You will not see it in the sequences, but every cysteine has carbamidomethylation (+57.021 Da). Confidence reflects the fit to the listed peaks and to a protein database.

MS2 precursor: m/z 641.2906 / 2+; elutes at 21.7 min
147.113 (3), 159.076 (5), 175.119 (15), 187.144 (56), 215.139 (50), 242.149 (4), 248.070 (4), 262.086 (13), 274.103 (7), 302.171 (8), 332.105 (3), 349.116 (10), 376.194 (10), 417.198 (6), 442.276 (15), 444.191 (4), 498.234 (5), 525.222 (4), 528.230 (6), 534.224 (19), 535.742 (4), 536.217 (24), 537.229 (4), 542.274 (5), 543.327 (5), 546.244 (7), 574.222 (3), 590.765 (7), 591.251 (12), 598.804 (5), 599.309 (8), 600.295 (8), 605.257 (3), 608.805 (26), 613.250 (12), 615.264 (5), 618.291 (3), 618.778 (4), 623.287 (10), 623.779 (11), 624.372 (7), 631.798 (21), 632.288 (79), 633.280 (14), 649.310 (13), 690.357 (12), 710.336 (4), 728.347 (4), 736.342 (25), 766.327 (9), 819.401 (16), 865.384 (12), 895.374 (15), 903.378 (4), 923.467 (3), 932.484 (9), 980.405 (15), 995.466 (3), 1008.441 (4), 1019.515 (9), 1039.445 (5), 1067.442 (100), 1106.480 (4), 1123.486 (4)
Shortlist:
1) TLSDESICSNR (prob. 0.99)
Modified residues: only the fixed ones
Elemental formula: C49H84N16O22S
Monoisotopic mass: 1280.5667 Da
Backbone bonds with an ion: 8 of 10
Labelled peaks: 175.119: y1, 187.144: a2, 215.139: b2, 248.070: int(CS), 302.171: b3, 376.194: y3, 417.198: b4, 525.222: y9-H2O++, 528.230: b5-H2O, 534.224: y9++, 546.244: b5, 590.765: y10++, 615.264: b6-H2O, 632.288: parent-H2O++, 633.280: b6, 649.310: y5, 728.347: b7-H2O, 736.342: y6, 865.384: y7, 980.405: y8, 1067.442: y9

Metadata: Conditions of this sample: run type: standard. Peptide fragmentation: HCD. No biological sample was used; the peptides were synthesised.